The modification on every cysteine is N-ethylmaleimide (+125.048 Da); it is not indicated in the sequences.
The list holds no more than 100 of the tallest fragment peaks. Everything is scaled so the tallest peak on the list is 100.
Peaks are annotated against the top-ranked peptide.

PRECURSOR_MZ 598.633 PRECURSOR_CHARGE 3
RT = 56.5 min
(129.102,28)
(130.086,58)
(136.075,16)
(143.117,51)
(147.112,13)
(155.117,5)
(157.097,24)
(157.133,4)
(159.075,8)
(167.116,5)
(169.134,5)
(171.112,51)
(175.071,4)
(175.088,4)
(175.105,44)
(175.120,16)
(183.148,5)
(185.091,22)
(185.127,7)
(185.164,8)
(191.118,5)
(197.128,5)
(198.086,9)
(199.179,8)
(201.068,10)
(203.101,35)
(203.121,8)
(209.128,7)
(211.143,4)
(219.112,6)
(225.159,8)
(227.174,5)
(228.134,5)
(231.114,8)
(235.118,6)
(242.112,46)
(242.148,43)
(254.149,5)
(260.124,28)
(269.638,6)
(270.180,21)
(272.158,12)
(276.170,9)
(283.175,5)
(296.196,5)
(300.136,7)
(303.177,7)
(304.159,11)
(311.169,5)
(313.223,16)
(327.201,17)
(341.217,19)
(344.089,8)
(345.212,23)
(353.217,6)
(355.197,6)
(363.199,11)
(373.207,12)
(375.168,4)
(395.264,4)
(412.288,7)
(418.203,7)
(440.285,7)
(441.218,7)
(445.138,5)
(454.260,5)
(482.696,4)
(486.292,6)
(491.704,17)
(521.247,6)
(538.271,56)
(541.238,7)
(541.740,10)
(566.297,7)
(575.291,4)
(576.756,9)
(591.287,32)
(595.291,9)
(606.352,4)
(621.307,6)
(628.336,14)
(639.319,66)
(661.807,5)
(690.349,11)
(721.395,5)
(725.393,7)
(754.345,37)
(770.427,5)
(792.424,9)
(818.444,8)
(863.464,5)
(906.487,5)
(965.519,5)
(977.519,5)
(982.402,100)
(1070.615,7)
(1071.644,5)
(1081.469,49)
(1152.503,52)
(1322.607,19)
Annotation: 175.120 is y1, 304.159 is y2, 441.218 is y3, 538.271 is y4, 269.638 is y4 2+, 639.319 is y5, 754.345 is y6, 982.402 is y7, 491.704 is y7 2+, 1081.469 is y8, 541.238 is y8 2+, 1152.503 is y9, 576.756 is y9 2+, 1322.607 is y11, 661.807 is y11 2+, 203.101 is b2, 260.124 is b3, 373.207 is b4, 521.247 is y4-NH3, 621.307 is y5-H2O, 482.696 is y7-H2O 2+, 185.091 is b2-H2O, 242.112 is b3-H2O, 355.197 is b4-H2O, 454.260 is b5-H2O, 175.105 is a2, 345.212 is a4, 129.102 is int VG-CO, 143.117 is int GL-CO, 157.097 is int VG, 157.133 is int LA-CO, 159.075 is int TG, 171.112 is int GL, 185.127 is int LA, 235.118 is int PH, 242.148 is int GLA, 254.149 is int TGL-H2O, 270.180 is int GLV, 272.158 is int TGL, 327.201 is int GLVG, 341.217 is int VGLA, 344.089 is int CD, 445.138 is int CDT, 541.740 is y8 2+ isotope
Shortlist:
#1 TTGLVGLAVCDTPHER, 99%
Theoretical neutral mass: 1792.8778 Da
Cleavages seen: 13 of 15
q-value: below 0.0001
Neutral mass: 1792.877 Da
Residues whose order the peaks leave open: G6-L7

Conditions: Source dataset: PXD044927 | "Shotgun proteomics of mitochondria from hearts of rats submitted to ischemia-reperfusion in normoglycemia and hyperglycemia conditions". Biological source: Rattus norvegicus. Study of how hyperglycemia affects heart sensitivity to ischemia-reperfusion. Isolated rat hearts were perfused ex vivo with normoglycemic or hyperglycemic Krebs-Henseleit buffer and submitted to ischemia-reperfusion, and cardiac mitochondria were analysed by label-free shotgun proteomics. Recorded for this sample: material: cardiac mitochondria; treatment: ex vivo ischemia-reperfusion; medium: hyperglycemic Krebs-Henseleit buffer. enzyme=trypsin. Instrument: Q Exactive HF.